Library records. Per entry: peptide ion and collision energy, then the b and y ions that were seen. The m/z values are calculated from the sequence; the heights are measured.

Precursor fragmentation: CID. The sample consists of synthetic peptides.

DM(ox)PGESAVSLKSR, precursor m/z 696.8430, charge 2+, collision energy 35
[262.15 3.0] y2
[263.07 2.0] b2
[390.25 2.0] y3
[424.25 2.0] y8^2
[503.33 8.0] y4
[517.29 3.0] y10^2
[546.19 3.0] b5
[566.27 100.0] b11^2
[590.36 8.0] y5
[633.22 7.0] b6
[639.33 58.0] y12^2
[689.43 4.0] y6
[760.47 4.0] y7
[803.32 2.0] b8
[847.50 12.0] y8
[976.54 2.0] y9
[1003.44 2.0] b10
[1033.56 2.0] y10
[1130.62 21.0] y11
[1131.54 10.0] b11

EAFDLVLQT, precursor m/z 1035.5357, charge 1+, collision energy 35
[460.28 2.0] y4
[463.18 2.0] b4
[573.36 2.0] y5
[576.27 9.0] b5
[675.33 48.0] b6
[688.39 3.0] y6
[788.42 48.0] b7
[835.46 1.0] y7
[906.49 2.0] y8
[916.48 100.0] b8

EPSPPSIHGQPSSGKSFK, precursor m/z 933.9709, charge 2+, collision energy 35
[381.21 5.6] y3
[708.36 22.2] b7
[777.41 100.0] y15^2
[787.38 83.3] b16^2
[820.92 55.6] y16^2
[837.45 38.9] y8
[860.92 38.9] b17^2
[869.45 77.8] y17^2
[902.44 5.6] b9
[1022.53 16.7] y10
[1030.50 5.6] b10
[1159.59 27.8] y11

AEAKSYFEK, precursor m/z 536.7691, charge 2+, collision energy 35
[201.09 8.0] b2
[272.12 2.0] b3
[276.16 3.0] y2
[337.16 3.0] y5^2
[399.20 2.0] b7^2
[400.22 2.0] b4
[401.21 6.0] y6^2
[423.22 5.0] y3
[436.73 100.0] y7^2
[463.72 8.0] b8^2
[487.25 19.0] b5
[501.25 14.0] y8^2
[586.29 16.0] y4
[650.31 7.0] b6
[673.32 47.0] y5
[797.38 5.0] b7
[801.41 13.0] y6
[872.45 23.0] y7
[926.43 8.0] b8

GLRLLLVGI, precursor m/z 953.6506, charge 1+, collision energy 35
[327.21 22.2] b3
[440.30 11.1] b4
[553.38 27.8] b5
[666.47 61.1] b6
[765.53 61.1] b7
[783.55 27.8] y7
[822.56 100.0] b8
[896.63 11.1] y8

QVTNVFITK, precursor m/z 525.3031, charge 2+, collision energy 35
[228.13 6.7] b2
[248.16 20.0] y2
[361.24 20.0] y3
[411.74 20.0] y7^2
[508.31 100.0] y4
[607.38 13.3] y5
[721.42 13.3] y6
[822.47 33.3] y7

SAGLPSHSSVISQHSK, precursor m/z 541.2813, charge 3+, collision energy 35
[159.08 2.0] b2
[216.10 9.0] b3
[329.18 9.0] b4
[350.19 2.0] y6^2
[371.20 1.0] y3
[462.23 2.0] b10^2
[486.76 2.0] y9^2
[499.26 2.0] y4
[513.27 2.0] b6
[518.77 3.0] b11^2
[555.29 3.0] y10^2
[586.29 5.0] y5
[598.80 1.0] y11^2
[626.32 4.0] b13^2
[647.33 97.0] y12^2
[694.85 2.0] b14^2
[699.38 4.0] y6
[703.87 5.0] y13^2
[732.38 100.0] y14^2
[738.37 1.0] b15^2
[767.90 1.0] y15^2
[923.46 2.0] b10

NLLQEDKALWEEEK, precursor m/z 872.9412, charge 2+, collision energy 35
[276.16 7.0] y2
[341.22 21.0] b3
[405.20 9.0] y3
[452.72 2.0] y7^2
[469.28 6.0] b4
[516.77 14.0] y8^2
[534.24 24.0] y4
[574.29 5.0] y9^2
[598.32 9.0] b5
[606.32 1.0] b10^2
[638.81 2.0] y10^2
[670.85 3.0] b11^2
[702.84 13.0] y11^2
[713.35 11.0] b6
[720.32 63.0] y5
[735.37 2.0] b12^2
[759.38 100.0] y12^2
[799.89 5.0] b13^2
[815.92 25.0] y13^2
[833.40 40.0] y6
[841.44 11.0] b7
[904.44 54.0] y7
[912.48 20.0] b8
[1025.56 38.0] b9
[1032.54 56.0] y8
[1147.56 46.0] y9
[1211.64 23.0] b10
[1276.61 56.0] y10
[1340.68 18.0] b11
[1404.66 38.0] y11
[1469.73 21.0] b12
[1517.75 19.0] y12
[1598.77 12.0] b13

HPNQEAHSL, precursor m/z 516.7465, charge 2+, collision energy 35
[214.12 1.0] y4^2
[219.13 9.0] y2
[235.12 43.0] b2
[239.11 1.0] b4^2
[339.15 3.0] b6^2
[342.67 2.0] y6^2
[356.19 12.0] y3
[407.68 88.0] b7^2
[427.23 20.0] y4
[448.22 100.0] y8^2
[451.20 78.0] b8^2
[477.22 9.0] b4
[556.27 3.0] y5
[606.26 20.0] b5
[677.30 20.0] b6
[684.33 10.0] y6
[798.37 47.0] y7
[814.36 9.0] b7
[895.43 31.0] y8

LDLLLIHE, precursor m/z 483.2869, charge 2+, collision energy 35
[148.06 2.0] y1
[229.12 39.0] b2
[285.12 33.0] y2
[342.20 38.0] b3
[369.23 11.0] y6^2
[398.20 60.0] y3
[409.76 19.0] b7^2
[455.29 50.0] b4
[511.29 100.0] y4
[568.37 39.0] b5
[624.37 47.0] y5
[681.45 22.0] b6
[737.46 79.0] y6
[818.51 14.0] b7
[852.48 11.0] y7